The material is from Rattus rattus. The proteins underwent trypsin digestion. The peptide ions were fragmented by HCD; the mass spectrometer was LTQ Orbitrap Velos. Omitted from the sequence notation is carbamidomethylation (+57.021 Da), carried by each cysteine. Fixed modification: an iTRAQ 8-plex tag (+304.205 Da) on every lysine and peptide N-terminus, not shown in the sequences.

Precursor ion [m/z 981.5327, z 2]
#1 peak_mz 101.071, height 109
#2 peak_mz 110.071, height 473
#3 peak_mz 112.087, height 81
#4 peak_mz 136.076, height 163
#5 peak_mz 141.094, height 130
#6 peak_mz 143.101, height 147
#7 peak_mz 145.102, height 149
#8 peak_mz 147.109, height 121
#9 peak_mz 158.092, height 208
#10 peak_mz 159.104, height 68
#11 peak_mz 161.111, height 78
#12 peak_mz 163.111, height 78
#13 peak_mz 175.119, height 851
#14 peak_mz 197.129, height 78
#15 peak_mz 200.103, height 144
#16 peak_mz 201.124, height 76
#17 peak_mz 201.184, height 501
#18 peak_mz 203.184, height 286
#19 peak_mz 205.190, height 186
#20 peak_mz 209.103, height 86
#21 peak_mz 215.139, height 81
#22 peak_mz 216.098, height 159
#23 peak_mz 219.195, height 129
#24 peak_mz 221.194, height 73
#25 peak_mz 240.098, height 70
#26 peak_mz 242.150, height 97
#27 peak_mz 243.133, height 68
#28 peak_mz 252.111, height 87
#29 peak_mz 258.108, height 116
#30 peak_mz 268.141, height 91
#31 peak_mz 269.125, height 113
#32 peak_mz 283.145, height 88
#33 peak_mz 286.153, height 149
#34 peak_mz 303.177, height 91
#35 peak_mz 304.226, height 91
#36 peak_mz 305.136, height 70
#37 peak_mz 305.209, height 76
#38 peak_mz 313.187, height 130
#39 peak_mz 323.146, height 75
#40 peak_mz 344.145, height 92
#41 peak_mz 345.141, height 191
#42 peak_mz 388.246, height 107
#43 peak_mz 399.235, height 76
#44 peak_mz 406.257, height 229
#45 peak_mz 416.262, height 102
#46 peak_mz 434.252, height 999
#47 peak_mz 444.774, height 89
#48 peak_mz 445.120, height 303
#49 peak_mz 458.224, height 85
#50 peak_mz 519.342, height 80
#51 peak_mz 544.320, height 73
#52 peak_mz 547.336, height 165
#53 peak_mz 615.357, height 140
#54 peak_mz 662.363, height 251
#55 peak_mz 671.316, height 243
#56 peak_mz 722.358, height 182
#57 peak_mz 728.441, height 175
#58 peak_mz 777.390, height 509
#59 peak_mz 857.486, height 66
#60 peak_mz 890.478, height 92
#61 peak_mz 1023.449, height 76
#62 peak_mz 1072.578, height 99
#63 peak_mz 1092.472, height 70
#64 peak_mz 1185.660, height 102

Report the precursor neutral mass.
1961.051 Da = 2 × (m/z − 1.00728).

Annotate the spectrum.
[(434.25, "b1"), (175.12, "y1"), (777.39, "b4"), (662.36, "b3"), (406.26, "a1"), (158.09, "y1-NH3"), (345.14, "internal SQE"), (728.44, "y6"), (547.34, "b2"), (216.10, "internal SQ"), (286.15, "y2-NH3"), (200.10, "internal AQ"), (615.36, "y5"), (313.19, "internal IAQ"), (258.11, "internal QE"), (101.07, "imm(Q)"), (416.26, "y3"), (1185.66, "y10"), (1072.58, "y9"), (242.15, "internal QL"), (344.15, "internal LDD"), (890.48, "b5"), (303.18, "y2"), (458.22, "internal ISQE"), (112.09, "imm(R-NH3)"), (215.14, "internal EI-CO"), (519.34, "a2"), (399.24, "y3-NH3"), (305.21, "whole tag"), (201.12, "internal IS"), (544.32, "y4"), (240.10, "internal QE-H2O"), (243.13, "internal EI"), (857.49, "y7")]

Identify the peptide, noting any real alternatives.
1. ELDDISQEIAQLQR	good, 90%

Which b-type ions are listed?
b1, b2, b3, b4 and b5.

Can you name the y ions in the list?
y1, y2, y3, y4, y5, y6, y7, y9 and y10.